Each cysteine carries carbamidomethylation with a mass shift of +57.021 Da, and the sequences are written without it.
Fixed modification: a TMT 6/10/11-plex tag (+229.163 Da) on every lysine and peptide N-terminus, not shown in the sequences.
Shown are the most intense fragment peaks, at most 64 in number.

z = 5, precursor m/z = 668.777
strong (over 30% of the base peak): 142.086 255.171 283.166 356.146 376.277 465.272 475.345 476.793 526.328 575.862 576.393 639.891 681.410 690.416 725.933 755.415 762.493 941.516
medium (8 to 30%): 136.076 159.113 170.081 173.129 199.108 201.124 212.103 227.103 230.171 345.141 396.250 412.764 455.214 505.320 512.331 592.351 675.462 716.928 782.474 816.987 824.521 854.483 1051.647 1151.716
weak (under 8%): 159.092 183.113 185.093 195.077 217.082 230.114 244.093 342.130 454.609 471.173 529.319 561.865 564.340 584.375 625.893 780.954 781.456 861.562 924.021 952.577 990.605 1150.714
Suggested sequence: RPLIDQVVQTALSETQDPEEVSVTVK (very high)
Chemical formula: C140[13C]8H249N35[15N]2O49
Backbone bonds with an ion: 15 of 25
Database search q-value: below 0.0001
Fragment annotation: 173.13 internal-LS-28, 183.11 internal-LS-18, 199.11 internal-PE-28, 201.12 internal-LS, 212.10 internal-QT-18, 217.08 internal-SE, 227.10 internal-PE, 230.11 internal-QT, 230.17 tag ion, 244.09 internal-DQ, 342.13 internal-DPE, 345.14 internal-TQD, 356.15 internal-PEE, 376.28 y1, 412.76 b5(2+), 455.21 internal-PEEV, 471.17 internal-DPEE, 475.35 y2, 476.79 b6(2+), 526.33 b7(2+), 575.86 b8(2+), 576.39 y3, 639.89 b9(2+), 675.46 y4, 681.41 b10-18(2+), 690.42 b10(2+), 716.93 b11-18(2+), 725.93 b11(2+), 762.49 y5, 782.47 b12(2+), 816.99 b13-18(2+), 824.52 b5, 861.56 y6, 952.58 b6, 990.61 y7, 1051.65 b7, 1150.71 b8, 1151.72 b8 13C

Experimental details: The material is from Mus musculus. Sample details: material: spinal cord, Triton X-100 insoluble fraction; extract: 0.5% Triton X-100 insoluble fraction. Enzyme: trypsin. Instrument of acquisition: Orbitrap Fusion Lumos.